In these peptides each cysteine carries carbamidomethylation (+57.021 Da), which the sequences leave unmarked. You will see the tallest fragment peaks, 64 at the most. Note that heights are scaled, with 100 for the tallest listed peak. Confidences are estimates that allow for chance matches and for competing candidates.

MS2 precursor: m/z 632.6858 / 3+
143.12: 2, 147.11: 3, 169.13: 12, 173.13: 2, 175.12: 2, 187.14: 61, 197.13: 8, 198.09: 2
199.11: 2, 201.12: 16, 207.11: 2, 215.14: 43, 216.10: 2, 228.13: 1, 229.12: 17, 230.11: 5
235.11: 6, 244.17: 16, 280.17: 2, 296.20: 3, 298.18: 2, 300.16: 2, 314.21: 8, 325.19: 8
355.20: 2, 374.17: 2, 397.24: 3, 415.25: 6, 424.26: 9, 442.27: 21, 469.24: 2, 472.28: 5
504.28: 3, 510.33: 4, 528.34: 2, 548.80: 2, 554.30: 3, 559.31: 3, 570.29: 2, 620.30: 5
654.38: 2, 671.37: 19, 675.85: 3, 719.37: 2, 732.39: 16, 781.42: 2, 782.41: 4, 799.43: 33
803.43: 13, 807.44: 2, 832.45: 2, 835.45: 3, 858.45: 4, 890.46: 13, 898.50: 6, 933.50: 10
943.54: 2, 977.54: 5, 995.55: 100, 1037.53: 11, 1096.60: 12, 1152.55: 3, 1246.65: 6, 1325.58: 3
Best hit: TLVTLGSQTPVQTQPTPK (0.99)
Chemical formula: C83H142N22O28
Precursor error: -0.4 ppm
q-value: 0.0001
Neutral mass: 1895.036 Da
Residues the ladder does not order: T1-L2, G6-Q8, T13-Q14, P15-T16
Peak annotations:
143.12: 2 none, 147.11: 3 y1, 169.13: 12 none, 173.13: 2 int(VT-CO), 175.12: 2 none, 187.14: 61 a2, 197.13: 8 b2-H2O, 198.09: 2 int(SQ-H2O)
199.11: 2 int(TP), 201.12: 16 int(VT), 207.11: 2 none, 215.14: 43 b2, 216.10: 2 int(SQ), 228.13: 1 int(VQ), 229.12: 17 none, 230.11: 5 int(QT)
235.11: 6 none, 244.17: 16 y2, 280.17: 2 int(TPV-H2O), 296.20: 3 b3-H2O, 298.18: 2 int(TPV), 300.16: 2 none, 314.21: 8 b3, 325.19: 8 int(PVQ)
355.20: 2 none, 374.17: 2 int(GSQT), 397.24: 3 b4-H2O, 415.25: 6 b4, 424.26: 9 y4-H2O, 442.27: 21 y4, 469.24: 2 none, 472.28: 5 none
504.28: 3 none, 510.33: 4 b5-H2O, 528.34: 2 b5, 548.80: 2 y10++, 554.30: 3 int(PVQTQ), 559.31: 3 none, 570.29: 2 none, 620.30: 5 none
654.38: 2 b7-H2O, 671.37: 19 y6, 675.85: 3 y13-H2O++, 719.37: 2 none, 732.39: 16 none, 781.42: 2 y7-H2O, 782.41: 4 y7-NH3, 799.43: 33 y7
803.43: 13 none, 807.44: 2 none, 832.45: 2 y16-H2O++, 835.45: 3 none, 858.45: 4 none, 890.46: 13 none, 898.50: 6 y8, 933.50: 10 none
943.54: 2 none, 977.54: 5 y9-H2O, 995.55: 100 y9, 1037.53: 11 none, 1096.60: 12 y10, 1152.55: 3 none, 1246.65: 6 none, 1325.58: 3 none

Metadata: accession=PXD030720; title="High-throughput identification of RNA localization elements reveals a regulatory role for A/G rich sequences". The sample comes from Mus musculus. The study identifies RNA sequence elements in mouse 3′ UTRs that direct transcripts to neurites, using a massively parallel reporter assay in neuronal cell lines. Proteins binding the identified localization elements were found by pull-down with desthiobiotinylated RNA probes from lysates of differentiated CAD or N2a cells, followed by LC-MS/MS. Recorded for this sample: material: RNA pull-down eluate from differentiated neuronal cell lysate; extract: desthiobiotinylated RNA affinity purification. Protein cleavage by trypsin. For these measurements the instrument was Q Exactive HF. Processing: isotope clusters collapsed and converted to charge 1; other peaks left as measured.